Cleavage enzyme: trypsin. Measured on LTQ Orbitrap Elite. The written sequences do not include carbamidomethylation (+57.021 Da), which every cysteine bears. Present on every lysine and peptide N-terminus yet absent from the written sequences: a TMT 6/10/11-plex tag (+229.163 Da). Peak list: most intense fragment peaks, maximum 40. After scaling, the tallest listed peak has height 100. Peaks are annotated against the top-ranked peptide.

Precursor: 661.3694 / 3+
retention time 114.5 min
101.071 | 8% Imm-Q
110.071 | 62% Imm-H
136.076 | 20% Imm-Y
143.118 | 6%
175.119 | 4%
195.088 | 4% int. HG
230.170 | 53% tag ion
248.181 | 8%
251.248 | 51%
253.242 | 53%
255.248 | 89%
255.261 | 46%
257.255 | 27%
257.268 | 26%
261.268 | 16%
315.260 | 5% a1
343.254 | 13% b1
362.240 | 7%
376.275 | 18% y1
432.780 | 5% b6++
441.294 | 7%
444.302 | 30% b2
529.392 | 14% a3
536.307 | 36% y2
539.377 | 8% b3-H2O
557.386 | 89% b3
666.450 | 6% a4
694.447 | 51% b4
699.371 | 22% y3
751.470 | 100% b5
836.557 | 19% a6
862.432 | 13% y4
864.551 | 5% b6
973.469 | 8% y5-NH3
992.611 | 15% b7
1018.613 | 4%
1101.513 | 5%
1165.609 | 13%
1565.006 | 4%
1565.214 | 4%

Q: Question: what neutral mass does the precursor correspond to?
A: First m/z − 1.00728, then × 3: 1981.086 Da.

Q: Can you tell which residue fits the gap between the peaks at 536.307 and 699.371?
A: The match is tyrosine (Y): gap 163.064, residue mass 163.063.

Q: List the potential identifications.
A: LTLHGLQQYYCK (confidence 99%)

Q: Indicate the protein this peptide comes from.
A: RNA helicase (DDX39A, A0A3Q2CL12), residues 255 to 266.

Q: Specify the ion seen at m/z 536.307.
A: The peak at m/z 536.307 is y2: the last 2 residues (CK), charge 1+.

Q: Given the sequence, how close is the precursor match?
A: The calculated m/z comes out at 661.3693, for an error of +0.1 ppm.

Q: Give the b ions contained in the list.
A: b1, b2, b3, b4, b5, b6 and b7.